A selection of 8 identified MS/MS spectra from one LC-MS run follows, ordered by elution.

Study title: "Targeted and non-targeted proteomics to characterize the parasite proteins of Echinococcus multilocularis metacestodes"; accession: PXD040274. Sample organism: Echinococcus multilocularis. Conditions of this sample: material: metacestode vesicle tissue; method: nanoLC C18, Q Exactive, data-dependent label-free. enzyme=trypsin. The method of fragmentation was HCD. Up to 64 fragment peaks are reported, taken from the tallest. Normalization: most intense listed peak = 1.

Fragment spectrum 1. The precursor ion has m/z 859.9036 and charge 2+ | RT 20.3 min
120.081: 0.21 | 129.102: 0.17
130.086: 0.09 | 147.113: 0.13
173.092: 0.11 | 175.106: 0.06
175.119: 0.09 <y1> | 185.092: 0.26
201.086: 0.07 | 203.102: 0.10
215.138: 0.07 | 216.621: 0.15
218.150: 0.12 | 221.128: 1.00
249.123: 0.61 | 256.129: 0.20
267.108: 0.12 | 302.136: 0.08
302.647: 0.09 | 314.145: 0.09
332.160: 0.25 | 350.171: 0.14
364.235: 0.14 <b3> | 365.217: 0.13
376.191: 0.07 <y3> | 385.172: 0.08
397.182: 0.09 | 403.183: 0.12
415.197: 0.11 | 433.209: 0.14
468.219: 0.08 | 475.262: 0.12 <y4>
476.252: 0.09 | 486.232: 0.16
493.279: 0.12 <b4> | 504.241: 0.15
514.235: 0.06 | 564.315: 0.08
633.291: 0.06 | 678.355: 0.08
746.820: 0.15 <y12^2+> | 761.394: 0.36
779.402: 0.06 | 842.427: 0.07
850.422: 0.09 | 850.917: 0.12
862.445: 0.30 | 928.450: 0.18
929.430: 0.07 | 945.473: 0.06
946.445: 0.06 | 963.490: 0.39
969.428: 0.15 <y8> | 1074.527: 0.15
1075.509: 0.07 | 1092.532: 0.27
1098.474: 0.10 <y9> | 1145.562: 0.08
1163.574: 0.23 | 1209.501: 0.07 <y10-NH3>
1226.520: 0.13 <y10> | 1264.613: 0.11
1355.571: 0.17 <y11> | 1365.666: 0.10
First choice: LLHEQESYEDVSNR
Estimated probability: 90%
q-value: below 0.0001; From protein: Small ribosomal subunit protein uS5m (A0A068Y2V0)

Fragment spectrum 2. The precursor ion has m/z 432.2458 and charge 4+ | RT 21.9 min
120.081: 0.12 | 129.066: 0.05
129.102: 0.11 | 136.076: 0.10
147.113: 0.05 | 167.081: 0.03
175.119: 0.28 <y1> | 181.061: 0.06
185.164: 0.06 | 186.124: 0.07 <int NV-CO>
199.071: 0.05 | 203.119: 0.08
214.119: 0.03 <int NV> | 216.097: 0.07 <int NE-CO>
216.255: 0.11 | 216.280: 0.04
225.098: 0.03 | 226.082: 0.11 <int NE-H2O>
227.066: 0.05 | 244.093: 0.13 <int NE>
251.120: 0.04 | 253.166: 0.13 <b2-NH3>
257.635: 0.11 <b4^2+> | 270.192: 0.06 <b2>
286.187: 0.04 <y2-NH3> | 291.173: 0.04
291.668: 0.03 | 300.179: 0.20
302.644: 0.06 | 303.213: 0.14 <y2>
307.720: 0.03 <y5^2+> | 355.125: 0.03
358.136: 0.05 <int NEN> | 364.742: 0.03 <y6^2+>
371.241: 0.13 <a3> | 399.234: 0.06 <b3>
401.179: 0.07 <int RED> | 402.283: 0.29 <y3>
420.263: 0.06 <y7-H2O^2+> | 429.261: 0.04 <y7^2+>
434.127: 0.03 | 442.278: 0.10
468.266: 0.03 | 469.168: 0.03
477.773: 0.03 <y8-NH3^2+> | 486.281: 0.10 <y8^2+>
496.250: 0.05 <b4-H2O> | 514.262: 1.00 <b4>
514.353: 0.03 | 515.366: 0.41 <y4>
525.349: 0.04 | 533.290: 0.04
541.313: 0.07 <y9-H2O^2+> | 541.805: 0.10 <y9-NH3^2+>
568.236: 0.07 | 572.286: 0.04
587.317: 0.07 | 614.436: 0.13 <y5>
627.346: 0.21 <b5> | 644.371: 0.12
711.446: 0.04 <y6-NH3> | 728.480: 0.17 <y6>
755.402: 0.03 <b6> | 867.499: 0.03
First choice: LREDLQNENVIVKR
Estimated probability: 99%
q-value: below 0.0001; From protein: Coatomer subunit beta (EmuJ_000777200, A0A068Y5X9)

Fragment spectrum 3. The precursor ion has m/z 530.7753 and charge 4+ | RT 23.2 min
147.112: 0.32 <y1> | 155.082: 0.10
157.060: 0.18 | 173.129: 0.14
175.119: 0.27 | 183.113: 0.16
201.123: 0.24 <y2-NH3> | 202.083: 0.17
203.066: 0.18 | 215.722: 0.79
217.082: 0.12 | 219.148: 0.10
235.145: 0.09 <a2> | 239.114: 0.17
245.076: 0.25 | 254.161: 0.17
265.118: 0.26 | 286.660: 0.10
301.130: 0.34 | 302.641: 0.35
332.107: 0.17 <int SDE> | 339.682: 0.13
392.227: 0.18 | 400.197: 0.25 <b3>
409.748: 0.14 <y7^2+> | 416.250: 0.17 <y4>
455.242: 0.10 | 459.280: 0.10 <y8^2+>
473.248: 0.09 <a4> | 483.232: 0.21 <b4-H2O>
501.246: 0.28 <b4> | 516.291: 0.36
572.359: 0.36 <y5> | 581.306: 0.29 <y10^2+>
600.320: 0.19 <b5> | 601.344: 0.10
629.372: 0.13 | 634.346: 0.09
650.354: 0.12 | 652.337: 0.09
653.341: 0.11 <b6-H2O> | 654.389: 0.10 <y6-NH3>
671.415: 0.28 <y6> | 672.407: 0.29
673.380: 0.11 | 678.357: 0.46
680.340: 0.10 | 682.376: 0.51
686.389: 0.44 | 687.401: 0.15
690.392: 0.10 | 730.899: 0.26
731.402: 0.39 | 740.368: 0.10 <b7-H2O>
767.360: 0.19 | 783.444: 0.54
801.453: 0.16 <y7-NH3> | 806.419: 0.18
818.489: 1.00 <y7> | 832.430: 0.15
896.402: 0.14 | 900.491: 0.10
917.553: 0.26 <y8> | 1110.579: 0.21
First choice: VYHTVASNSDEVFVRPTAK
Estimated probability: 99%
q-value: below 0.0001; From protein: Protein disulfide-isomerase (EmuJ_000094600, A0A087VY02)

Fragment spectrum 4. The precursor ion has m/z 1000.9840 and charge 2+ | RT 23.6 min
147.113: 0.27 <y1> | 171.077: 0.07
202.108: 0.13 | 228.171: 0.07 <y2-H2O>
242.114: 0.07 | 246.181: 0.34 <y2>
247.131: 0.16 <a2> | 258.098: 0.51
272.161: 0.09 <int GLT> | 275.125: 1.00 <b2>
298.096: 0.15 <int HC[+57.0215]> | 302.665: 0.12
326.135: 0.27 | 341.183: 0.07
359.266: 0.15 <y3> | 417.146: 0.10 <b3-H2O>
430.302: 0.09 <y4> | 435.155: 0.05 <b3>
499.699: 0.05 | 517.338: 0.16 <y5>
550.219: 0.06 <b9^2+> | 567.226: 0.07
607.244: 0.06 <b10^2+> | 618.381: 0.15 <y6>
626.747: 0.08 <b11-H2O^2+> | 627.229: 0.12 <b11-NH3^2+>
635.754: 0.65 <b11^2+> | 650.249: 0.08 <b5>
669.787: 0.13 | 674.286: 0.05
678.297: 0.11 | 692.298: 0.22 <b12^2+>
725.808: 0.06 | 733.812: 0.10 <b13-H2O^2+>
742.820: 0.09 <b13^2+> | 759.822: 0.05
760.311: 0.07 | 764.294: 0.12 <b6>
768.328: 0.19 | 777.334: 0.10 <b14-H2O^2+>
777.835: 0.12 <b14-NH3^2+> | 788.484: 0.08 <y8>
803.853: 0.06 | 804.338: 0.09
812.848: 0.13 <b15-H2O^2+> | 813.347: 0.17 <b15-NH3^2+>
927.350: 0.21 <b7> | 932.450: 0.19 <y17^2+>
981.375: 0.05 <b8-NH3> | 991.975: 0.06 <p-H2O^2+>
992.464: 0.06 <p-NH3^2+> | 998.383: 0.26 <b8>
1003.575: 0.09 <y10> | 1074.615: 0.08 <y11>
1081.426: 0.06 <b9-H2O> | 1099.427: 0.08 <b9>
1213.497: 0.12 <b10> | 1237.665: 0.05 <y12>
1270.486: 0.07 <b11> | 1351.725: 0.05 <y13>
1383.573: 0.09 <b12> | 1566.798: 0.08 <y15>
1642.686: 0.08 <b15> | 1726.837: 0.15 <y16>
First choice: HHC[+57.0215]SQNYATNGLTSAIVK
Estimated probability: 99%
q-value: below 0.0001; From protein: Aspartyl aminopeptidase (EmuJ_001083400, A0A068YIJ3)

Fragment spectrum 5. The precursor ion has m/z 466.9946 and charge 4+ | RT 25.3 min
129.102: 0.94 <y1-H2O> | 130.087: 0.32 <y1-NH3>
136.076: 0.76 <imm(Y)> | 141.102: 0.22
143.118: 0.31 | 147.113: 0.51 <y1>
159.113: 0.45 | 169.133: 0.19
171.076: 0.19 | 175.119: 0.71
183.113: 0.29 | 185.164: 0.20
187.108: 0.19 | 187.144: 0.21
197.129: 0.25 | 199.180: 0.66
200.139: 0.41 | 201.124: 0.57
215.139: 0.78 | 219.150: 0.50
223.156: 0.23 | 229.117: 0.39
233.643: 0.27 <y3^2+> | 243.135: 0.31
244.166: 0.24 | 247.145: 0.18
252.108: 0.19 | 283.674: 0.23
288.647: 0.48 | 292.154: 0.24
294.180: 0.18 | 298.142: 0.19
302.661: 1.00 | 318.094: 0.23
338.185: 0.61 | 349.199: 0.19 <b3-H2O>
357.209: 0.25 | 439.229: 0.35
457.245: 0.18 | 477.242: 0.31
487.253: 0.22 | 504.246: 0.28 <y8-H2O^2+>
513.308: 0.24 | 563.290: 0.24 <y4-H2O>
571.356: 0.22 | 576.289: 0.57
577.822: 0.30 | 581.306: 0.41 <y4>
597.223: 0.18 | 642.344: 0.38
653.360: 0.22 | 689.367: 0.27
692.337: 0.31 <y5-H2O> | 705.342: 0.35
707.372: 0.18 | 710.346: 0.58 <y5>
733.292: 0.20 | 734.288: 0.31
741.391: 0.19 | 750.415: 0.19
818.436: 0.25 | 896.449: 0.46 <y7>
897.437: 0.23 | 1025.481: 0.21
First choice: TKHNLFVESVEDYRK
Estimated probability: 99%
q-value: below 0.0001; From protein: T-complex protein 1 subunit epsilon (EmuJ_000717700, A0A068Y534)

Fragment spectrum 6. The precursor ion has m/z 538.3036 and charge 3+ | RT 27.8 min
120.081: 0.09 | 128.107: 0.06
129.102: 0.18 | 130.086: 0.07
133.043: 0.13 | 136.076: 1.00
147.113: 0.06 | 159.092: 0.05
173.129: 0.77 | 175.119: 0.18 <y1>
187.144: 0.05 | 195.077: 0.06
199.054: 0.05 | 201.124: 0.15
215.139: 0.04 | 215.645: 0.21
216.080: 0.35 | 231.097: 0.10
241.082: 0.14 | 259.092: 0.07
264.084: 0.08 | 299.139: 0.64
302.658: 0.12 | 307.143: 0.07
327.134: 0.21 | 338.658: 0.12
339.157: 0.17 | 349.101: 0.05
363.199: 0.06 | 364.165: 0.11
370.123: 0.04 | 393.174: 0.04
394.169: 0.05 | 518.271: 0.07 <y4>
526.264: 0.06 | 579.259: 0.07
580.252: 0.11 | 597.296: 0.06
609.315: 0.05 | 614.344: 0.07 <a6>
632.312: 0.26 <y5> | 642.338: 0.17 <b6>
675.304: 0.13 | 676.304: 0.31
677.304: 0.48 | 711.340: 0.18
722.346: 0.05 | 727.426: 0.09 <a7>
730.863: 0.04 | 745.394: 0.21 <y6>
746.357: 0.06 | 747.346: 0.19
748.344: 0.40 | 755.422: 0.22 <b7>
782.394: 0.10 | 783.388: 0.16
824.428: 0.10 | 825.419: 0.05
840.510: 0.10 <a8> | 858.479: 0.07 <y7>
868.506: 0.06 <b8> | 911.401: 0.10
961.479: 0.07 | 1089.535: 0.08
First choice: MRGTPVLILNQNTR
Estimated probability: 90%
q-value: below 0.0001; From protein: T-complex protein 1 subunit gamma (EmuJ_000872100, A0A068YCU0)

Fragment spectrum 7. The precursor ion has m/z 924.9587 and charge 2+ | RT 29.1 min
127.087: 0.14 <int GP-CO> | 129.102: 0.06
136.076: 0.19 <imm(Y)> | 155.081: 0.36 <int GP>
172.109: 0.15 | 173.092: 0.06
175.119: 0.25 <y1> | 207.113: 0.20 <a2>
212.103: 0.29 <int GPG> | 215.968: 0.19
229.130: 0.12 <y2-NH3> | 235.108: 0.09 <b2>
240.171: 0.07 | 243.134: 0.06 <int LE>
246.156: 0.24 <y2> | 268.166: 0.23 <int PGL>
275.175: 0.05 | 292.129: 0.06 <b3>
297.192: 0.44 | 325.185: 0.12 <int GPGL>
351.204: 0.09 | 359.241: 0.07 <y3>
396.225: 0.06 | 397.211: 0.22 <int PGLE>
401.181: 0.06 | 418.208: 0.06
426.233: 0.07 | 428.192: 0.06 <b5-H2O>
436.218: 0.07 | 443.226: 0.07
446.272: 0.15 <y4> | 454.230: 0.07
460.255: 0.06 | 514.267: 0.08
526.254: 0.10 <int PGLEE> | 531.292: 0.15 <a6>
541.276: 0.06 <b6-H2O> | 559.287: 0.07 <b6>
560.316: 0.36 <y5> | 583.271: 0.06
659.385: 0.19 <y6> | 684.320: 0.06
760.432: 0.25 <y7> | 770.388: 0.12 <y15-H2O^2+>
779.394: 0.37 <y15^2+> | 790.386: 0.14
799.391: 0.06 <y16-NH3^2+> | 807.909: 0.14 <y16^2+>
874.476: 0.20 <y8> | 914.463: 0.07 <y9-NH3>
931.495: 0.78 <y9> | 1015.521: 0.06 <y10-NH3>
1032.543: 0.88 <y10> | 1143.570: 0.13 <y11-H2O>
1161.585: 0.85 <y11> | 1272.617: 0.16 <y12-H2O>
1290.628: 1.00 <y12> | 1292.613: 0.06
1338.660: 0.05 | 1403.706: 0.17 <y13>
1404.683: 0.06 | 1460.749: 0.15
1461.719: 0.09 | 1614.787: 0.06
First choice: AYGPGLEETGNTVNSIAR
Estimated probability: 99%
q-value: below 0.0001; From protein: Filamin (EmuJ_000859700, A0A068YFL8)

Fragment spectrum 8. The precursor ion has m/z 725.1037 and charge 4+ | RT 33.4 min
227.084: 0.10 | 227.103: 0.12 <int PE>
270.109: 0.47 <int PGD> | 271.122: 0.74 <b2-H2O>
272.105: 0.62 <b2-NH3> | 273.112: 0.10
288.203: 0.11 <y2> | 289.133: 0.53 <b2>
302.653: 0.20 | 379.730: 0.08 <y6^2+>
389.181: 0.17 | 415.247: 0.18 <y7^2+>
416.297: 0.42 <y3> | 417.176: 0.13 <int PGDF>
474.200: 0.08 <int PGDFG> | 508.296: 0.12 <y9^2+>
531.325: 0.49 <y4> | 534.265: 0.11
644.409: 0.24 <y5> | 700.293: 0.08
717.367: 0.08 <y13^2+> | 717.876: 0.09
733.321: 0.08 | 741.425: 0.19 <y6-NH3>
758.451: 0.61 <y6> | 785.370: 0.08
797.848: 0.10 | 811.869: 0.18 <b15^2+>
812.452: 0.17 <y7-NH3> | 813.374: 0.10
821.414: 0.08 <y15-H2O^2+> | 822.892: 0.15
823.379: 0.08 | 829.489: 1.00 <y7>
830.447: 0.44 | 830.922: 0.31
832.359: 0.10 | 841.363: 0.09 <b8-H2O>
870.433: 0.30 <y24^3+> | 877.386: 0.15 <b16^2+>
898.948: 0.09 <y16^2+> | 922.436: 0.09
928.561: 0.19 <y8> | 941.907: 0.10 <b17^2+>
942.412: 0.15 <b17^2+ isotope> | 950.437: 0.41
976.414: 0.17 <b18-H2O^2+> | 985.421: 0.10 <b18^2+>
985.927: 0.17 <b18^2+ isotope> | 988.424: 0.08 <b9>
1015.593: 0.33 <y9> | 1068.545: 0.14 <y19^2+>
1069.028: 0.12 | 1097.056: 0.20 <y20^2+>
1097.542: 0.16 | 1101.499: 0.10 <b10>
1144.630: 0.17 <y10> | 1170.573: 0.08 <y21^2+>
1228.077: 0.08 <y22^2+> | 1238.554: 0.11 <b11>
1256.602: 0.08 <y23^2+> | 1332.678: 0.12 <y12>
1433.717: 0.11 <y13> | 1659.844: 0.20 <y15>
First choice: C[+57.0215]KPGDFGPELHPETGMESVANIDKLR
Estimated probability: 98%
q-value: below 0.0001